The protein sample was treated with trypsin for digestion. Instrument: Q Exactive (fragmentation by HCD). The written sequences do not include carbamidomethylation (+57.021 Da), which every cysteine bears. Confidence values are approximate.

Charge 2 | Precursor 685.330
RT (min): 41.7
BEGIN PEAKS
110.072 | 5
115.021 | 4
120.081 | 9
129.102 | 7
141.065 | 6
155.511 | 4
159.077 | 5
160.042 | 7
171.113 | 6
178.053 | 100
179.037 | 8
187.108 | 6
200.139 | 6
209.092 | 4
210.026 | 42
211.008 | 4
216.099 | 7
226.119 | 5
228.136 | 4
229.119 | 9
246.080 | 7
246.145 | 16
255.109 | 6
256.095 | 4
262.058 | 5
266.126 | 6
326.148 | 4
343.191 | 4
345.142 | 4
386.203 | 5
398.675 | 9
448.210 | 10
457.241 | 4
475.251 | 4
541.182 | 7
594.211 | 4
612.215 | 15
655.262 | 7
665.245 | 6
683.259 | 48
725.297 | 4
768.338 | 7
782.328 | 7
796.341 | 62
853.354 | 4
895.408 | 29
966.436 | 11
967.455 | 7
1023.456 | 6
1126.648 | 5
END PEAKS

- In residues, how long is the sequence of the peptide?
  14 residues.

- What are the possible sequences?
  AGHCDAAIVAGTNL
Assignment confidence: 0.99
Other contenders: none in contention

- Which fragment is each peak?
  110.07: imm. H | 141.07: internal-GT-H2O | 159.08: internal-GT | 171.11: internal-VA | 216.10: internal-TN | 228.14: y2-H2O | 229.12: y2-NH3 | 246.15: y2 | 266.13: b3 | 386.20: y4-H2O | 398.68: b8^2 | 448.21: b9^2 | 457.24: y5-H2O | 475.25: y5 | 541.18: b5 | 594.21: b6-H2O | 612.22: b6 | 655.26: a7 | 665.25: b7-H2O | 683.26: b7 | 796.34: b8 | 895.41: b9 | 966.44: b10 | 1023.46: b11